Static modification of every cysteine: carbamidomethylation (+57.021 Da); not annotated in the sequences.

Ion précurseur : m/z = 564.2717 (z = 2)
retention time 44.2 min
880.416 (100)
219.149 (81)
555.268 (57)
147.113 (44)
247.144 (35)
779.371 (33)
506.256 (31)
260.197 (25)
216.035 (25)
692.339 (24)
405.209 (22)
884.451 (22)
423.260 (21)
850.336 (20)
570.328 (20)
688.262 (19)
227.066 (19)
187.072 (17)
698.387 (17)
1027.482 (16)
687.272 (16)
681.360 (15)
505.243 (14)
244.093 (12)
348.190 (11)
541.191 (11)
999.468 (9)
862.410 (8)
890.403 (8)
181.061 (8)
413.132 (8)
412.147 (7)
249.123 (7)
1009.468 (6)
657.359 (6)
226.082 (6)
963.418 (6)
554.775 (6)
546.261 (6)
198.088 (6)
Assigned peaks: {"y1 +K": 147.11, "y2 +I": 260.20, "y3 +Y": 423.26, "y4 +F": 570.33, "y5 +Q": 698.39, "y7 +GE": 884.45, "b2 +QD": 244.09, "y5-NH3": 681.36, "y6-H2O++": 405.21, "b2-H2O": 226.08, "b2-NH3": 227.07, "b4-H2O": 412.15, "b4-NH3": 413.13, "b5-NH3": 541.19, "b6-H2O": 687.27, "b6-NH3": 688.26, "b7-H2O": 850.34, "b8-H2O": 963.42, "precursor-H2O++": 555.27, "internal GE": 187.07}
Top candidate: QDGEQFYIK, 99%
Mods: none
Formula: C51H74N12O17
Precursor error: -0.6 ppm
Matched intensity: 47%
Cleavages seen: 6 of 8
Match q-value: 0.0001
Species: Danio rerio
Observed mass: 1126.529 Da
Order not shown by the fragments: Q1-D2, G3-E4

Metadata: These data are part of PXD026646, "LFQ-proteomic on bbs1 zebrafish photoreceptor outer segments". Taxon: Danio rerio. Experimental condition: material: photoreceptor outer segments (retina); genotype: bbs1 knockout; time: adult, 5 months; extract: sucrose gradient enriched outer segments. Proteins were proteolysed with trypsin. Fragmentation: HCD; instrument: Q Exactive HF.